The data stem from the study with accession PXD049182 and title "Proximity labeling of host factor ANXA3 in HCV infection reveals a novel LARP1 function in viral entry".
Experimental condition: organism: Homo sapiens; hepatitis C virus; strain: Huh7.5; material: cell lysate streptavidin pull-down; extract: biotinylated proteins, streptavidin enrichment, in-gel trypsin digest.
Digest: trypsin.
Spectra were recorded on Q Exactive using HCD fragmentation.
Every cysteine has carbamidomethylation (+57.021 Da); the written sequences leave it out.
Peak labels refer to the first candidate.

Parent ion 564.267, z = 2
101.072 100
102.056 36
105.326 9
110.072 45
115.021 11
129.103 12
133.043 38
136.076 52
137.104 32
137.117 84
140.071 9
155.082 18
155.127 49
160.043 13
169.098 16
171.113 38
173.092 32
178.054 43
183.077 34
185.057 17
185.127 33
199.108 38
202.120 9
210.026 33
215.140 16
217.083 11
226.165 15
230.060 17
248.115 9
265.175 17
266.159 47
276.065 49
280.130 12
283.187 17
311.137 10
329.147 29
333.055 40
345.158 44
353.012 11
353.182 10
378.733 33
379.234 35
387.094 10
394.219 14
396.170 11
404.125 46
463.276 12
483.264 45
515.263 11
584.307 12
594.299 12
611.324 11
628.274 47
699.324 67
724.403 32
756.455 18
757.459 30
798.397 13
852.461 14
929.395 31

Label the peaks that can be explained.
101.07 -> imm(Q) | 102.06 -> imm(E) | 133.04 -> a1 | 137.12 -> y1-H2O | 155.13 -> y1 | 265.18 -> y2-H2O | 266.16 -> y2-NH3 | 276.07 -> b2 | 283.19 -> y2 | 311.14 -> internal QAE-H2O | 329.15 -> internal QAE | 387.09 -> b3-NH3 | 394.22 -> y3-H2O | 404.13 -> b3 | 483.26 -> y4 | 594.30 -> y5-NH3 | 611.32 -> y5 | 724.40 -> y6 | 852.46 -> y7

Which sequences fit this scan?
CDQLQAEQK[Label:13C(6)15N(2)] [99%]

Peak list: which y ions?
y1, y2, y4, y5, y6 and y7.

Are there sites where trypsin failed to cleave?
Zero missed sites.